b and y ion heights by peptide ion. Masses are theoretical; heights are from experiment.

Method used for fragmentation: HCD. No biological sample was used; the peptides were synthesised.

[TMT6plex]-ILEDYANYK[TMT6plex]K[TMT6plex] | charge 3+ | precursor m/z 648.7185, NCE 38
343.2543	819	b1
367.2704	80	y2++
376.2757	549	y1
448.8021	190	y3++
456.3383	290	b2
505.8236	220	y4++
541.3422	180	y5++
585.3809	250	b3
622.8738	999	y6++
680.3873	240	y7++
700.4079	929	b4
733.5336	140	y2
744.9086	250	y8++
784.9399	140	b9++
801.4506	629	y9++
863.4712	150	b5
934.5083	110	b6
1010.6399	90	y4
1048.5513	120	b7
1081.6770	70	y5
1211.6146	30	b8
1244.7404	30	y6
1359.7672	20	y7

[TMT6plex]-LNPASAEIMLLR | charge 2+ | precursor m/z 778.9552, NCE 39
175.1190	709	y1
288.2030	90	y2
343.2543	859	b1
401.2871	80	y3
457.2972	999	b2
532.3276	90	y4
554.3500	60	b3
625.3871	150	b4
645.4116	360	y5
712.4191	140	b5
774.4542	70	y6
783.4562	140	b6
845.4913	80	y7
912.4988	629	b7
932.5234	180	y8
1003.5605	120	y9
1025.5829	270	b8
1100.6133	919	y10
1156.6234	230	b9
1214.6561	599	y11
1269.7074	70	b10

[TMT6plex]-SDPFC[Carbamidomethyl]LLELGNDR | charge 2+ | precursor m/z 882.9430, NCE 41
175.1190	410	y1
290.1459	40	y2
317.2022	170	b1
404.1888	30	y3
432.2292	999	b2
461.2103	90	y4
529.2819	60	b3
574.2944	250	y5
676.3503	120	b4
703.3369	60	y6
816.4210	80	y7
836.3810	190	b5
929.5051	60	y8
949.4651	170	b6
1062.5492	70	b7
1089.5358	70	y9
1191.5917	70	b8
1236.6041	40	y10
1333.6569	609	y11
1448.6838	20	y12

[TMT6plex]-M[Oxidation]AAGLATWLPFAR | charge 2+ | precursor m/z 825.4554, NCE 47
175.1190	999	y1
246.1561	160	y2
377.2056	190	b1
448.2427	130	b2
490.2773	729	y4
576.3013	80	b4
603.3613	200	y5
689.3854	90	b5
760.4225	80	b6
789.4406	210	y6
861.4702	90	b7
890.4883	90	y7
961.5254	90	y8
1074.6095	50	y9
1131.6310	90	y10
1202.6681	90	y11
1273.7052	160	y12

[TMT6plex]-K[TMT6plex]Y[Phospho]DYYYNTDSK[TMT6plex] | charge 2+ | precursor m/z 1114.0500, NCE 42
376.2757	260	y1
463.3078	999	y2
578.3347	120	y3
587.4281	320	b1
679.3824	110	y4
793.4253	120	y5
830.4578	40	b2
926.4158	10	b10++
945.4847	340	b3
956.4886	110	y6
1108.5480	60	b4
1119.5520	40	y7
1271.6113	40	b5
1282.6154	50	y8
1397.6422	20	y9
1434.6747	30	b6
1548.7177	30	b7
1764.7922	10	b9

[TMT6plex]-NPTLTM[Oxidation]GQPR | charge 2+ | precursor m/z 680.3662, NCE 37
175.1190	50	y1
272.1717	130	y2
344.2131	999	b1
400.2303	20	y3
441.2659	30	b2
457.2518	100	y4
508.7633	10	y9++
542.3136	140	b3
604.2872	10	y5
655.3976	160	b4
705.3348	30	y6
756.4453	150	b5
818.4189	20	y7
903.4807	10	b6
919.4666	20	y8
960.5022	30	b7
1016.5193	170	y9
1088.5608	60	b8

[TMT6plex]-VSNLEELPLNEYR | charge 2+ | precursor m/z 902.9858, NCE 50
175.1190	829	y1
329.2386	709	b1
338.1823	549	y2
416.2707	480	b2
467.2249	40	y3
530.3136	999	b3
581.2678	40	y4
643.3976	430	b4
694.3519	20	y5
772.4402	480	b5
791.4046	70	y6
901.4828	240	b6
904.4887	30	y7
1014.5669	20	b7

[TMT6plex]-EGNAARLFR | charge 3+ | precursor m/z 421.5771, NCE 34
175.1190	679	y1
218.1394	30	y3++
296.1899	40	y4++
322.1874	290	y2
331.7085	60	y5++
359.2128	210	b1
367.2270	80	y6++
414.7299	609	b6++
416.2343	679	b2
424.2485	50	y7++
435.2714	609	y3
452.7592	579	y8++
471.2719	220	b7++
530.2772	999	b3
544.8062	410	b8++
601.3143	529	b4
672.3514	130	b5
904.5112	20	y8

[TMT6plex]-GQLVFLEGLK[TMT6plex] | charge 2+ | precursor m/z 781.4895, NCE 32
287.1917	180	b1
376.2757	689	y1
415.2502	529	b2
489.3598	130	y2
528.3343	769	b3
546.3813	929	y3
627.4027	999	b4
675.4238	490	y4
774.4711	549	b5
788.5079	450	y5
887.5552	370	b6
935.5764	909	y6
1016.5978	559	b7
1034.6448	440	y7
1073.6193	200	b8
1147.7288	190	y8
1186.7034	240	b9
1275.7874	70	y9

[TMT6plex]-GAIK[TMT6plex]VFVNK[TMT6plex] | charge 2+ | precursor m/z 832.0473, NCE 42
287.1917	240	b1
358.2288	669	b2
376.2757	500	y1
414.7890	100	b4++
464.3232	90	b5++
471.3128	500	b3
490.3187	460	y2
537.8574	110	b6++
587.3916	60	b7++
589.3871	260	y3
596.8945	70	y6++
644.4131	50	b8++
653.4366	130	y7++
736.4555	390	y4
828.5707	999	b4
835.5239	280	y5
927.6392	500	b5
1074.7075	360	b6
1173.7760	160	b7
1192.7819	80	y6
1287.8190	110	b8

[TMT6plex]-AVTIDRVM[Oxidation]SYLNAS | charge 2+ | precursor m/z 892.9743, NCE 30
177.0870	40	y2
291.1299	70	y3
301.2073	360	b1
400.2757	300	b2
404.2140	50	y4
492.8056	20	b7++
501.3234	110	b3
566.3233	70	b8++
609.8394	50	b9++
614.4075	90	b4
654.3093	20	y6
691.3710	210	b10++
729.4344	480	b5
747.9130	360	b11++
804.9345	999	b12++
840.4531	939	b13++
984.6039	60	b7
1056.5143	240	y9
1131.6394	70	b8
1171.5413	50	y10
1284.6252	50	y11
1381.7347	30	b10
1385.6730	140	y12
1484.7413	110	y13
1494.8187	80	b11

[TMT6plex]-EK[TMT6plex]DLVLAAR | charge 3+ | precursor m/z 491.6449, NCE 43
175.1190	549	y1
246.1561	50	y2
317.1932	80	y3
358.7390	30	b2++
359.2128	80	b1
416.2525	999	b3++
430.2773	160	y4
472.7945	519	b4++
522.3287	519	b5++
529.3456	70	y5
557.8609	40	y8++
578.8707	220	b6++
614.3893	50	b7++
642.4297	290	y6
757.4567	50	y7
831.4976	20	b3
944.5817	20	b4
1043.6501	10	b5

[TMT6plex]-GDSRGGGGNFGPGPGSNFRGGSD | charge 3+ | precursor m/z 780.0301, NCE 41
134.0448	70	y1
221.0768	150	y2
287.1917	100	b1
323.1795	120	b4++
335.1198	20	y4
351.6902	20	b5++
380.2010	30	b6++
402.2186	999	b2
408.7117	30	b7++
437.2224	60	b8++
489.2506	130	b3
491.2209	190	y5
494.2439	639	b9++
497.2229	250	y10++
525.7336	40	y11++
567.7781	260	b10++
596.2888	919	b11++
638.2892	260	y6
644.8152	150	b12++
673.3260	669	b13++
721.8524	30	b14++
750.3631	150	b15++
752.3322	140	y7
790.3478	130	y17++
793.8791	120	b16++
839.3642	220	y8
850.9006	200	b17++
873.4376	70	b8
896.3857	440	y9
924.4348	70	b18++
925.4199	50	y20++
968.9359	400	y21++
987.4805	210	b9
993.4385	529	y10
1050.4600	599	y11
1134.5490	70	b10
1147.5127	370	y12
1191.5704	160	b11
1204.5342	320	y13
1345.6447	60	b13
1351.6025	90	y14
1522.6670	30	y16
1693.7313	30	y19

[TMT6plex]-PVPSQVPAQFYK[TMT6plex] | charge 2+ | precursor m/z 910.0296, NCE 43
327.2230	170	b1
376.2757	440	y1
426.2914	999	b2
523.3442	20	b3
539.3391	290	y2
610.3762	180	b4
686.4075	200	y3
738.4348	340	b5
814.4661	80	y4
837.5032	110	b6
885.5032	40	y5
982.5559	340	y6
1005.5930	20	b8